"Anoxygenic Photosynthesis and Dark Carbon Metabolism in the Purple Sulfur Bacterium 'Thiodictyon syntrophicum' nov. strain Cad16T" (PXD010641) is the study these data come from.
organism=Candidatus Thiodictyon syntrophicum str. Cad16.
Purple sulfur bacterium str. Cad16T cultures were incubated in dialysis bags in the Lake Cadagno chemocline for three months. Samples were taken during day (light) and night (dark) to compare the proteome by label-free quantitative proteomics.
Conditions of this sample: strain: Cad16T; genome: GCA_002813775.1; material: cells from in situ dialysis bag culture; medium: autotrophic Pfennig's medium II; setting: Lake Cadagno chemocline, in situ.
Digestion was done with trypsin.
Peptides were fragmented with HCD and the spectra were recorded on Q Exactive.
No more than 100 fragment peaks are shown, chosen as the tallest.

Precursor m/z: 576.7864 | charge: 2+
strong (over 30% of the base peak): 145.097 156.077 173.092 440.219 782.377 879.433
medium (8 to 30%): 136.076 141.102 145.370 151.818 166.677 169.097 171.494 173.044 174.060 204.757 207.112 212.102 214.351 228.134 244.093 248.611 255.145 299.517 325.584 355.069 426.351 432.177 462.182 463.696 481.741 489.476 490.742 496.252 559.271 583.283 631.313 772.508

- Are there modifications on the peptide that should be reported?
  No, none.

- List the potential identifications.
  TATPAQAQEVH [confident]

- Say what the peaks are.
  internal PA-CO = 141.10; a2+ = 145.10; y1+ = 156.08; internal PA = 169.10; b2+ = 173.09; y2+ = 255.15; y8++ = 440.22; y9-H2O++ = 481.74; y9++ = 490.74; internal PAQAQ = 496.25; y5+ = 583.28; y7+ = 782.38; y8+ = 879.43

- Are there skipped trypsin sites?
  No missed sites.

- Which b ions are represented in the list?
  b2.